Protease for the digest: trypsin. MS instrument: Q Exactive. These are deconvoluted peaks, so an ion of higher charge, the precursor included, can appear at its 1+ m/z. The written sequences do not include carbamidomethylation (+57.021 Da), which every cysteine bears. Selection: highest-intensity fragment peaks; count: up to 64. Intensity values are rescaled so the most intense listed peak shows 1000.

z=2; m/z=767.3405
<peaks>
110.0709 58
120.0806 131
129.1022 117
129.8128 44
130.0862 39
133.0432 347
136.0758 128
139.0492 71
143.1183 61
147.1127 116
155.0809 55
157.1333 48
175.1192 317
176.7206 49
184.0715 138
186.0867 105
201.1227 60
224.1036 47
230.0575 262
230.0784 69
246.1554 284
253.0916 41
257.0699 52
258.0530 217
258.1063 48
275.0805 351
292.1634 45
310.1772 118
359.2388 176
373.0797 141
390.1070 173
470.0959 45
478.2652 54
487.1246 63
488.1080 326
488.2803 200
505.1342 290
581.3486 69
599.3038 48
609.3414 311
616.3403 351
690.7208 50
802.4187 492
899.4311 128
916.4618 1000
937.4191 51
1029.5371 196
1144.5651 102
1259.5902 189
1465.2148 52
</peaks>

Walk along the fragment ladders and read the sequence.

For precursor m/z 767.3405 and charge 2+: neutral mass 1532.666 Da.

Starting from water plus a proton (19.018), the y series reads from the C-terminus:
y1 175.1192: +156.1014 = R
y2 246.1554: +71.0362 = A
y3 359.2388: +113.0834 = L/I
y4 488.2803: +129.0415 = E
y5 616.3403: +128.0600 = Q
y6 802.4187: +186.0784 = W
y7 916.4618: +114.0431 = N
y8 1029.5371: +113.0753 = L/I
y9 1144.5651: +115.0280 = D
y10 1259.5902: +115.0251 = D
Subtracting the last y ion from MH+: 274.08 = a gap, perhaps C(+57.02) + N

For the b series, read from the N-terminus and start from a proton (1.007):
b2 275.0805: +274.0732 = a gap, perhaps C(+57.02) + N
b3 390.1070: +115.0265 = D
b4 505.1342: +115.0272 = D

Partial sequence: {274.0732}DDLNWQELAR. Leu and Ile weigh the same, so both are written L.

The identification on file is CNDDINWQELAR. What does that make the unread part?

The gap of 274.0732 is C(cam)N, calculated 274.074.
The whole peptide comes to 1532.668 Da, against 1532.666 measured.

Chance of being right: 99%
Ions assigned:
| m/z | ion |
|---|---|
| 133.0432 | a1 |
| 175.1192 | y1 |
| 230.0784 | internal-ND |
| 246.1554 | y2 |
| 257.0699 | b2-18 |
| 258.0530 | b2-17 |
| 258.1063 | internal-QE |
| 275.0805 | b2 |
| 359.2388 | y3 |
| 373.0797 | b3-17 |
| 390.1070 | b3 |
| 487.1246 | b4-18 |
| 488.1080 | b4-17 |
| 488.2803 | y4 |
| 505.1342 | b4 |
| 616.3403 | y5 |
| 802.4187 | y6 |
| 899.4311 | y7-17 |
| 916.4618 | y7 |
| 1029.5371 | y8 |
| 1144.5651 | y9 |
| 1259.5902 | y10 |